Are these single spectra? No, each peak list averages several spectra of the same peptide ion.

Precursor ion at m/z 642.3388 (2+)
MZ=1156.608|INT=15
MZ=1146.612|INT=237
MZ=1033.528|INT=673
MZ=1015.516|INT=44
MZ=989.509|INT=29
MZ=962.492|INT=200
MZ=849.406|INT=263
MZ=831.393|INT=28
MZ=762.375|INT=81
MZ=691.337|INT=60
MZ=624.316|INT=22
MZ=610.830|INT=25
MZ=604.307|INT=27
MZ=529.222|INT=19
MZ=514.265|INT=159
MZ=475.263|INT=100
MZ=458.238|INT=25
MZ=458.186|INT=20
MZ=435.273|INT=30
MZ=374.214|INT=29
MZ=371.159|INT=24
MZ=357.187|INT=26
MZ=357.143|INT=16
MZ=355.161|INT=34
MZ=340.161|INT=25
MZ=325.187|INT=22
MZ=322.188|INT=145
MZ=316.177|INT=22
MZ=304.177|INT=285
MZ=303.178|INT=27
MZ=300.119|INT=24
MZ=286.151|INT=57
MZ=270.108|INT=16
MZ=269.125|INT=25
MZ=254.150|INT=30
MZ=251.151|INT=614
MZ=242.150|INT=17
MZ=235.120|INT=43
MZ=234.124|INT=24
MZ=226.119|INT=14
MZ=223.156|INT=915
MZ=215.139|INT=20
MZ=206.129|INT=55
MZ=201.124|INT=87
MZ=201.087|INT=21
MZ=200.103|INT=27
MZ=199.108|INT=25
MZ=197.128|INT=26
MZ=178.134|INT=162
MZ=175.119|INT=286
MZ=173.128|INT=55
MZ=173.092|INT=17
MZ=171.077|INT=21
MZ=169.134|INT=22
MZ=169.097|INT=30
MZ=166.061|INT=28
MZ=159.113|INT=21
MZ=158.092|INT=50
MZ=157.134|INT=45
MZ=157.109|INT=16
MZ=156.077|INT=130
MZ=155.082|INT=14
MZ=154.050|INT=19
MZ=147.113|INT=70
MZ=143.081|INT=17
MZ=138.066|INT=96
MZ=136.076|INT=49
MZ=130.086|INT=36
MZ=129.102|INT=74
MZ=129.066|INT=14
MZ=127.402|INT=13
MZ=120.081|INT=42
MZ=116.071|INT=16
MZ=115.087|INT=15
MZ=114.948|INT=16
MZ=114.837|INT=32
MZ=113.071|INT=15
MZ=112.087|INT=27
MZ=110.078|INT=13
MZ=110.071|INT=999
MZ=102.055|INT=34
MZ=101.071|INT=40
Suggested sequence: HLALSASETAQR (confident)
Elemental formula: C53H90N18O19; Monoisotopic mass: 1282.6630 Da; Protein's organism: Escherichia coli
Labelled peaks: y(1) 175.119, y(2) 303.178, y(3) 374.214, y(4) 475.263, y(5) 604.307, y(6) 691.337, y(7) 762.375, y(8) 849.406, y(9) 962.492, y(10) 1033.528, y(11) 1146.612, b(2) 251.151, b(3) 322.188, b(4) 435.273, y(1)-H2O 157.109, y(1)-NH3 158.092, y(2)-NH3 286.151, y(3)-NH3 357.187, y(4)-NH3 458.238, y(8)-H2O 831.393, y(10)-H2O 1015.516, b(3)-H2O 304.177, a(2) 223.156, int. TA-H2O 155.082, int. TA 173.092, int. LS-CO 173.128, int. AQ 200.103, int. LS 201.124, imm Q 101.071, imm E 102.055, imm H 110.071, imm R-NH3 112.087

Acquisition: Taxonomy: Escherichia coli. Fragment ions were generated by HCD.